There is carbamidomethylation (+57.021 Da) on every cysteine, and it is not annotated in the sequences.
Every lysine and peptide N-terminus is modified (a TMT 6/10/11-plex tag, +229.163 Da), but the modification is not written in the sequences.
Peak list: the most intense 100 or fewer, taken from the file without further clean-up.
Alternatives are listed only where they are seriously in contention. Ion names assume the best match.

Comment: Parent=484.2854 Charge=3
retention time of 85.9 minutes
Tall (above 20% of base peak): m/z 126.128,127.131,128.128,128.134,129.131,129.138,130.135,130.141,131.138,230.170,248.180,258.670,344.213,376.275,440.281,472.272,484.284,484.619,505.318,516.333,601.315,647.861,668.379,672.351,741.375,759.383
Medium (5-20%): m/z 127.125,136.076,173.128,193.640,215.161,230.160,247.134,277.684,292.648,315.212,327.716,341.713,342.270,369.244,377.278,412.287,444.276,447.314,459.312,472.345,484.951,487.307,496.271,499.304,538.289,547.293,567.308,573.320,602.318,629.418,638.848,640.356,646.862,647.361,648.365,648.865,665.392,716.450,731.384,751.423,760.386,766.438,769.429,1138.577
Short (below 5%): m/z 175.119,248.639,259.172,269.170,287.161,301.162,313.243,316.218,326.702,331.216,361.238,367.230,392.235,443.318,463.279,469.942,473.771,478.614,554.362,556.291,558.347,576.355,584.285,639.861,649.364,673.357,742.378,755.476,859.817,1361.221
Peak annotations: 376.275 is y1, 505.318 is y2, 668.379 is y3, 769.429 is y4, 193.640 is b1(2+), 554.362 is b3, 277.684 is b3(2+), 341.713 is b4(2+), 392.235 is b5(2+), 473.771 is b6(2+), 538.289 is b7(2+), 487.307 is y2-H2O, 751.423 is y4-H2O, 440.281 is b2-NH3, 269.170 is b3-NH3(2+), 665.392 is b4-NH3, 766.438 is b5-NH3, 478.614 is precursor-NH3(3+), 484.284 is precursor(3+), 136.076 is imm. Y, 230.170 is intact tag, 126.128 is reporter, 127.125 is reporter, 127.131 is reporter, 128.128 is reporter, 128.134 is reporter, 129.131 is reporter, 129.138 is reporter, 130.135 is reporter, 130.141 is reporter, 131.138 is reporter, 377.278 is y1 isotope, 484.619 is precursor(3+) isotope, 484.951 is precursor(3+) 2nd isotope
Leading candidate: RAPQTYEK - 0.99
Modified residues: only the fixed ones
Chemical formula: C59[13C]8H109N15[15N]2O18
Calculated mass: 1449.8346 Da
Precursor error: -0.1 ppm
Share of listed intensity explained: 55%
Bonds covered: 6 of 7
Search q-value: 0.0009
Precursor neutral mass: 1449.834 Da

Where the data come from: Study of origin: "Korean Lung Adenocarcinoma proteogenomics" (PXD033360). Derived from Homo sapiens. Experimental condition: material: lung tissue; clinical group: never-smoker lung adenocarcinoma without EGFR or ALK alteration; extract: tryptic peptides, high-pH reversed-phase fraction, global proteome; fraction: 17. The digesting enzyme was trypsin. Note that the data were acquired on Q Exactive with HCD fragmentation.